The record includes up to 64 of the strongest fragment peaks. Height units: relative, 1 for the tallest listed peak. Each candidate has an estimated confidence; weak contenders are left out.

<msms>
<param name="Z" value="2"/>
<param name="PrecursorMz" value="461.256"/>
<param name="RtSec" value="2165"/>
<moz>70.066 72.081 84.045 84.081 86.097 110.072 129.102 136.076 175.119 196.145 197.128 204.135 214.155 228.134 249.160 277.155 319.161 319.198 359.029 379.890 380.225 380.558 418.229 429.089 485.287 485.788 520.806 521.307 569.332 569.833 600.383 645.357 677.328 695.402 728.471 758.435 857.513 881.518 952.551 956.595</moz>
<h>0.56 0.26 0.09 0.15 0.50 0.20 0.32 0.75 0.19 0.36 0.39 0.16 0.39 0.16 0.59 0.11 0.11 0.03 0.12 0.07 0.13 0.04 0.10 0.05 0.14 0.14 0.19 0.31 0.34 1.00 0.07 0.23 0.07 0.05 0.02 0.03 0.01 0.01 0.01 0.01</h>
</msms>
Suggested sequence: YIVQVDGK - firm, 99%
Modified residues: none
From protein: Mitochondrial carrier homolog 1 (Mtch1, Q791T5)
Location: 138-145
Order not shown by the fragments: V3-Q4, G7-K8
Identified fragments: 72.081: immonium V, 84.045: immonium Q-NH3, 84.081: immonium K-NH3, 86.097: immonium L/I, 129.102: y1-H2O, 136.076: immonium Y, 204.135: y2, 249.160: a2, 277.155: b2, 319.161: y3, 418.229: y4, 645.357: y6, 758.435: y7

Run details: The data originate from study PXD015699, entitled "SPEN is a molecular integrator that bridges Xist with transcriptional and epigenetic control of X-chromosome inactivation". Sample species: Mus musculus. The sample: material: nuclear extract; extract: GFP-trap immunoprecipitate. Proteolysis was carried out with trypsin. Instrument: Q Exactive HF-X, HCD.